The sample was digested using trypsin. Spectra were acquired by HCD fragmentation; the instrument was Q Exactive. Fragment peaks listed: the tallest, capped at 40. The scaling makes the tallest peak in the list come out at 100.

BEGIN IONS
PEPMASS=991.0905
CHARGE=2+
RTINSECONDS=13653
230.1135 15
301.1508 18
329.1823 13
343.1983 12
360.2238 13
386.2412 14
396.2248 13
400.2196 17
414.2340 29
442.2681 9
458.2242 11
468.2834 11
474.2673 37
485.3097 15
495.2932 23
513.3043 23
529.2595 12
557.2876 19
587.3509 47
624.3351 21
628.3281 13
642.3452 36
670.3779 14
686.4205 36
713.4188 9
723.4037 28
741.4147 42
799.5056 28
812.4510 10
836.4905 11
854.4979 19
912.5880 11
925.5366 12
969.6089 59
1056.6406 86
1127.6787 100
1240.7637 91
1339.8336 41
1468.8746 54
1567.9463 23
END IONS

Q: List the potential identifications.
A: LATGAVEVLASGIIVLNNVK
ID confidence: 99%

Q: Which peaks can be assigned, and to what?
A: y(3) = 360.2238; y(4) = 474.2673; y(5) = 587.3509; y(6) = 686.4205; y(7) = 799.5056; y(8) = 912.5880; y(9) = 969.6089; y(10) = 1056.6406; y(11) = 1127.6787; y(12) = 1240.7637; y(13) = 1339.8336; y(14) = 1468.8746; y(15) = 1567.9463; b(4) = 343.1983; b(5) = 414.2340; b(6) = 513.3043; b(7) = 642.3452; b(8) = 741.4147; b(9) = 854.4979; b(10) = 925.5366; b(5)-H2O = 396.2248; b(6)-H2O = 495.2932; b(7)-H2O = 624.3351; b(8)-H2O = 723.4037; b(9)-H2O = 836.4905; a(5) = 386.2412; a(6) = 485.3097; a(8) = 713.4188; int. ATG = 230.1135; int. ATGA = 301.1508; int. TGAV = 329.1823

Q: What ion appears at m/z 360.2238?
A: Ion y(3) is the peak at m/z 360.2238: the last 3 residues (NVK), charge 1+.

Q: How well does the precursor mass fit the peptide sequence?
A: Calculated m/z: 991.0882; error: +2.3 ppm.